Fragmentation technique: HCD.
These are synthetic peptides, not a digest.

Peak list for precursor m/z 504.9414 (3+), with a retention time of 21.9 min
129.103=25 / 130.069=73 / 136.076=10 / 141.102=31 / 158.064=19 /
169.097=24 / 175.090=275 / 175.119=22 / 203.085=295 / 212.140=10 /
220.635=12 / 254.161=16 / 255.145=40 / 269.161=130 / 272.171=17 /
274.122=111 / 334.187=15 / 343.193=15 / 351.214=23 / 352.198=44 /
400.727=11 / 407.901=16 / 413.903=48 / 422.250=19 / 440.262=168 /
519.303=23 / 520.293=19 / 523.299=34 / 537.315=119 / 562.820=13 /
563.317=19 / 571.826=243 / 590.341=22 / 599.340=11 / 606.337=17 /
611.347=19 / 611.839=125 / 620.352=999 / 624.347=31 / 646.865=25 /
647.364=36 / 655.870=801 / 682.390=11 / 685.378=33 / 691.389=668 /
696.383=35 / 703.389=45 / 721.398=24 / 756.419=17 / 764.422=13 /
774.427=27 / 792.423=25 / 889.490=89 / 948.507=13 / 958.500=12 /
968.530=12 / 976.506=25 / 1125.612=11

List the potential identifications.
1. MAAPPRPAPSPPAPR	0.99

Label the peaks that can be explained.
y1 +R: 175.119
y2 +P: 272.171
y4 +PA: 440.262
y4^2: 220.635
y5 +P: 537.315
y5^2: 269.161
y6 +S: 624.347
y7 +P: 721.398
y9 +PA: 889.490
y10^2 +R: 523.299
y11^2 +P: 571.826
y12^2 +P: 620.352
y12^3: 413.903
y13^2 +A: 655.870
y14^2 +A: 691.389
b2 +MA: 203.085
b3 +A: 274.122
b8: 792.423
b10 +PS: 976.506
y2-H2O: 254.161
y2-NH3: 255.145
y4-H2O: 422.250
y5-NH3: 520.293
y6-H2O: 606.337
y7-H2O: 703.389
y7-H2O^2: 352.198
y8-H2O: 774.427
y11-NH3: 1125.612
y11-H2O^2: 562.820
y11-NH3^2: 563.317
y12-H2O^2: 611.347
y12-NH3^2: 611.839
y13-H2O^2: 646.865
y13-NH3^2: 647.364
y14-H2O^2: 682.390
b10-H2O: 958.500
a2: 175.090
a8: 764.422
a10: 948.507
internal AP-CO: 141.102
internal AP: 169.097
internal PPR: 351.214
internal PPRPA: 519.303